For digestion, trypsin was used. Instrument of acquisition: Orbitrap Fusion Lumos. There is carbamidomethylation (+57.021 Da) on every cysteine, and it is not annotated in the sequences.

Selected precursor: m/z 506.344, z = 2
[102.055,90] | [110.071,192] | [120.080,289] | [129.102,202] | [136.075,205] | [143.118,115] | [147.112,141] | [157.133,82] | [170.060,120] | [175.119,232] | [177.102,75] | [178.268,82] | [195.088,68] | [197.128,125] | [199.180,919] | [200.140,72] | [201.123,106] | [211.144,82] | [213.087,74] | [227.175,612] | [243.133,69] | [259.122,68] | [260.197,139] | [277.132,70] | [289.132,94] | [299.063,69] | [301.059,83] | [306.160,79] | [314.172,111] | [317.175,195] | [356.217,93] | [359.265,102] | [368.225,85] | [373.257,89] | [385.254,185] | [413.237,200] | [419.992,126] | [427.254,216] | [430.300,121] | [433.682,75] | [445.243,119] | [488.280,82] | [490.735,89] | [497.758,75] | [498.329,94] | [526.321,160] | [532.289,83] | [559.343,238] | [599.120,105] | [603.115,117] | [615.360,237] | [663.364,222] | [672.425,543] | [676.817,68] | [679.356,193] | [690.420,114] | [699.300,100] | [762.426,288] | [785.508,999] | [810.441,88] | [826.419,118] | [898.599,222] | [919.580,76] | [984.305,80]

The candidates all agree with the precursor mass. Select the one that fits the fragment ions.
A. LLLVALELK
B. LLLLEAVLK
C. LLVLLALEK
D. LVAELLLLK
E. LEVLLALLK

LLLLEAVLK, choice B. Count of matched b and y ions: 6 for A, 9 for B, 4 for C, 5 for D and 4 for E.

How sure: 99%
Assigned peaks:
  785.508 y7
  199.180 a2
  227.175 b2
  672.425 y6
  559.343 y5
  898.599 y8
  427.254 LLEA internal
  129.102 y1-H2O
  413.237 LEAV internal
  147.112 y1
  260.197 y2
  430.300 y4
  314.172 LEA internal
  359.265 y3
  356.217 LLE internal
  102.055 Imm-E